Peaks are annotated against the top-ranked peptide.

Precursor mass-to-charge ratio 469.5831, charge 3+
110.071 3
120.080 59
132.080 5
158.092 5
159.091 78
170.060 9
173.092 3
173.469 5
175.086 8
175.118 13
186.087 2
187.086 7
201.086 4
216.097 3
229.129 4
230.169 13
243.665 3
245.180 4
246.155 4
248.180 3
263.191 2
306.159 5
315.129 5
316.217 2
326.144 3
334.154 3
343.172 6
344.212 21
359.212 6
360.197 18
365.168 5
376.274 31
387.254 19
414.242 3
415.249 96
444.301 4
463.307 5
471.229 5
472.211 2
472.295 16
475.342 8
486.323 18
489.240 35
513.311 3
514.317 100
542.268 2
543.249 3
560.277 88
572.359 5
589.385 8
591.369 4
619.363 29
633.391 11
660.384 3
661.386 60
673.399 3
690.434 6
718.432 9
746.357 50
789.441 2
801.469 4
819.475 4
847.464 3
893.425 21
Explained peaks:
m/z 175.12: y1+
m/z 246.16: y2+
m/z 360.20: y3+
m/z 489.24: y4+
m/z 560.28: y5+
m/z 746.36: y6+
m/z 893.43: y7+
m/z 344.21: b1+
m/z 415.25: b2+
m/z 514.32: b3+
m/z 661.39: b4+
m/z 847.46: b5+
m/z 158.09: y1-NH3+
m/z 229.13: y2-NH3+
m/z 343.17: y3-NH3+
m/z 471.23: y4-H2O+
m/z 472.21: y4-NH3+
m/z 542.27: y5-H2O+
m/z 543.25: y5-NH3+
m/z 365.17: y6-NH3++
m/z 316.22: a1+
m/z 387.25: a2+
m/z 486.32: a3+
m/z 633.39: a4+
m/z 173.09: int(AE-CO)
m/z 186.09: int(NA)
m/z 201.09: int(AE)
m/z 306.16: int(FW-CO)
m/z 315.13: int(AEN)
m/z 334.15: int(FW)
m/z 120.08: imm(F)
m/z 159.09: imm(W)
m/z 230.17: tag ion
Hits:
1) (tmt)-NAVFWAENAR	0.99
Modifications: a TMT 6/10/11-plex tag on the N-terminus | Theoretical neutral mass: 1405.7305 Da | Matched intensity: 78% | Cleavages seen: 9 of 9 | Taxon: Chaetomium thermophilum | Order not fixed by the main ion series: none

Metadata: This sample is of Thermochaetoides thermophila origin. Sample conditions: strain: CGMCC 3.17990; material: mycelium; medium: CCM medium; time: 3 days growth; temperature: 30, 50 and 55 °C mixed in one TMT set; fraction: 12. Protease for the digest: trypsin. The instrument was Q Exactive Plus, and the fragmentation method was HCD.